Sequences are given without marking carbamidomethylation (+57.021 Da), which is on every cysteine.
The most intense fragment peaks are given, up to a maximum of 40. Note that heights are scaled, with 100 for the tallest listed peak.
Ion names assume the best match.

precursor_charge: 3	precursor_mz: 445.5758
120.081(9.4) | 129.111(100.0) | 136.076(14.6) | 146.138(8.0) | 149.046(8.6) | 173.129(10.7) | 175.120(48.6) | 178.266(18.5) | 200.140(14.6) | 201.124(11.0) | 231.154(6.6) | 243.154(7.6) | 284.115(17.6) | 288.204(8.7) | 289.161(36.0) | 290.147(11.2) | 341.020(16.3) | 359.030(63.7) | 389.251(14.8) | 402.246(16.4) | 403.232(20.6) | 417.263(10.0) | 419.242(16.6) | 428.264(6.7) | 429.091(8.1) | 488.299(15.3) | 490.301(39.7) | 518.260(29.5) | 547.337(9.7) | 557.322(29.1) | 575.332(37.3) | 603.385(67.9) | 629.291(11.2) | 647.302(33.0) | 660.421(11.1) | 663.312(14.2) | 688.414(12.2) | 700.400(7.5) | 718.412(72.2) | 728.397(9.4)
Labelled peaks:
175.120 → y(1)+ +R
290.147 → y(2)+ +D
403.232 → y(3)+ +L
518.260 → y(4)+ +D
647.302 → y(5)+ +E
417.263 → b(3)+ +RLF
488.299 → b(4)+ +A
575.332 → b(5)+ +S
688.414 → b(6)+ +L
629.291 → y(5)-H2O+
557.322 → b(5)-H2O+
547.337 → a(5)+
660.421 → a(6)+
120.081 → imm. F
Best match: RLFASLEDLDR
Chance of being right: 0.99
Alternatives: none
Modified residues: none
Chemical formula: C58H95N17O19
Calculated monoisotopic mass: 1333.6990 Da
Mass error: +4.9 ppm
Matched intensity: 32%
Bonds covered: 8 of 10
Protein match: Hypothetical conserved protein (RHE_PB00098, Q2K224)
Protein positions: 96-106
Precursor neutral mass: 1333.706 Da
Residues the ladder does not order: R1-F3

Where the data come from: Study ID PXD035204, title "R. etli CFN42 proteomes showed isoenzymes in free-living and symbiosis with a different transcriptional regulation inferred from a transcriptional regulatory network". The sample under study is from Rhizobium etli CFN 42. Conditions of this sample: strain: CFN42; material: bacteroids from root nodules; setting: symbiosis with Phaseolus vulgaris; time: 18 days post-inoculation. Digestion: trypsin. MS2 spectra: HCD, acquired on LTQ.